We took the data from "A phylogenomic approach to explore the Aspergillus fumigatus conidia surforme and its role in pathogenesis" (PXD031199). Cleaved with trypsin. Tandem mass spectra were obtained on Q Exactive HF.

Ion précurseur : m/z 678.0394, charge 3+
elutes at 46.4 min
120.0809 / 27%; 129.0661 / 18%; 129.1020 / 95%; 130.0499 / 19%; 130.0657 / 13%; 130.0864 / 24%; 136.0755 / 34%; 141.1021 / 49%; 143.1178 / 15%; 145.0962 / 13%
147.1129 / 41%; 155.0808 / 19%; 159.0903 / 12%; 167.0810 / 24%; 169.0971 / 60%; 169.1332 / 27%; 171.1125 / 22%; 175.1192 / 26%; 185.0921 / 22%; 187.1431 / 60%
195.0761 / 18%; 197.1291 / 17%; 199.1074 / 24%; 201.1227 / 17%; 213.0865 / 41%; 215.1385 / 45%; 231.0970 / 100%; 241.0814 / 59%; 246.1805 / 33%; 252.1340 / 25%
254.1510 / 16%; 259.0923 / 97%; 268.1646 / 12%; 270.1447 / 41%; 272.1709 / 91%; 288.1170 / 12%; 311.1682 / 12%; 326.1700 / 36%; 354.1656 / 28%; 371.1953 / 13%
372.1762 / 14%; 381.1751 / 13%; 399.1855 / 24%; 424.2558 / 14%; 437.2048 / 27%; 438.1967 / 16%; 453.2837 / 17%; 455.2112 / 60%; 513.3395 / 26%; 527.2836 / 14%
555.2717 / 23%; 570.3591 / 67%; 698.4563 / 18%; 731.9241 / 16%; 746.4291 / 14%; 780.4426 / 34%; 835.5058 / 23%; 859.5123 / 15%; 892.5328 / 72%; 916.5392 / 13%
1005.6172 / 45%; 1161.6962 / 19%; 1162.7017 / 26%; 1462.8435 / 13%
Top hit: EEITPATEGVLGHKGPGLVK
ID confidence: 0.99
Modifications: none; Theoretical neutral mass: 2031.1001 Da; Bonds covered: 13 of 19; Measured neutral mass: 2031.096 Da; Order not fixed by the main ion series: A6-E8, G9-V10, P16-L18
Annotated peaks:
120.0809 / 27% [?]; 129.0661 / 18% [?]; 129.1020 / 95% [y1-H2O]; 130.0499 / 19% [?]; 130.0657 / 13% [?]; 130.0864 / 24% [y1-NH3]; 136.0755 / 34% [?]; 141.1021 / 49% [?]; 143.1178 / 15% [?]; 145.0962 / 13% [?]
147.1129 / 41% [y1]; 155.0808 / 19% [?]; 159.0903 / 12% [?]; 167.0810 / 24% [?]; 169.0971 / 60% [?]; 169.1332 / 27% [?]; 171.1125 / 22% [?]; 175.1192 / 26% [?]; 185.0921 / 22% [?]; 187.1431 / 60% [?]
195.0761 / 18% [?]; 197.1291 / 17% [?]; 199.1074 / 24% [?]; 201.1227 / 17% [?]; 213.0865 / 41% [?]; 215.1385 / 45% [?]; 231.0970 / 100% [a2]; 241.0814 / 59% [b2-H2O]; 246.1805 / 33% [y2]; 252.1340 / 25% [internal TPA-H2O]
254.1510 / 16% [?]; 259.0923 / 97% [b2]; 268.1646 / 12% [internal PGL]; 270.1447 / 41% [internal TPA]; 272.1709 / 91% [?]; 288.1170 / 12% [internal TEG]; 311.1682 / 12% [?]; 326.1700 / 36% [?]; 354.1656 / 28% [b3-H2O]; 371.1953 / 13% [?]
372.1762 / 14% [b3]; 381.1751 / 13% [?]; 399.1855 / 24% [internal PATE]; 424.2558 / 14% [?]; 437.2048 / 27% [?]; 438.1967 / 16% [?]; 453.2837 / 17% [?]; 455.2112 / 60% [b4-H2O]; 513.3395 / 26% [y5]; 527.2836 / 14% [?]
555.2717 / 23% [?]; 570.3591 / 67% [y6]; 698.4563 / 18% [y7]; 731.9241 / 16% [y15++]; 746.4291 / 14% [?]; 780.4426 / 34% [y16++]; 835.5058 / 23% [y8]; 859.5123 / 15% [?]; 892.5328 / 72% [y9]; 916.5392 / 13% [?]
1005.6172 / 45% [y10]; 1161.6962 / 19% [y12]; 1162.7017 / 26% [y12 isotope]; 1462.8435 / 13% [y15]